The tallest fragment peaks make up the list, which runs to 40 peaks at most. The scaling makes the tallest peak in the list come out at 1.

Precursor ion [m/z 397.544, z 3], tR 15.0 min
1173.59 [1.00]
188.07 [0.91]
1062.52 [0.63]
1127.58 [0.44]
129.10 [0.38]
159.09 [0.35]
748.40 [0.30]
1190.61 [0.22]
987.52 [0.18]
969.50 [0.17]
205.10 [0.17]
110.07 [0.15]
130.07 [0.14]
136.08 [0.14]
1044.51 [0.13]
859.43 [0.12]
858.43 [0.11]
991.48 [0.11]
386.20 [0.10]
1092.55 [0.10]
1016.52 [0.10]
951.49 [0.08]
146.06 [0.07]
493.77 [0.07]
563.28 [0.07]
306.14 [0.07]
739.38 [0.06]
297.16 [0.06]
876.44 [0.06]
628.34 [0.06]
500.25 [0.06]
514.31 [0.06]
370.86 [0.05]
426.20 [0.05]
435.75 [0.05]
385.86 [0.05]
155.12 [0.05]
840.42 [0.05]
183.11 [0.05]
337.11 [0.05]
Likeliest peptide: KANEGKKETW
Est. probability: 0.99
Mods: none | Molecular formula: C52H83N15O17 | Monoisotopic mass: 1189.6091 Da | Explained intensity: 38% | Taxon: Homo sapiens | Precursor neutral mass: 1189.610 Da
Matched peaks:
mz,ion
1062.52,y9
159.09,Imm-W
748.40,y6
1190.61,precursor
969.50,b9-NH3
205.10,y1
1044.51,y9-H2O
859.43,y7-H2O
991.48,y8
493.77,b9²⁺
563.28,y4
306.14,y2
297.16,b3-NH3
628.34,b6
500.25,b5
426.20,b4-NH3
183.11,b2-NH3

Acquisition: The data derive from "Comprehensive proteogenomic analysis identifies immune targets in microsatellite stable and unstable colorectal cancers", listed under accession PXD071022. Sample species: Homo sapiens. Experimental condition: material: primary tumor tissue (colon); clinical group: colorectal adenocarcinoma; extract: HLA class I peptides (W6/32 immunoprecipitation). Prep note: protease digestion skipped. These spectra were measured on Orbitrap Ascend.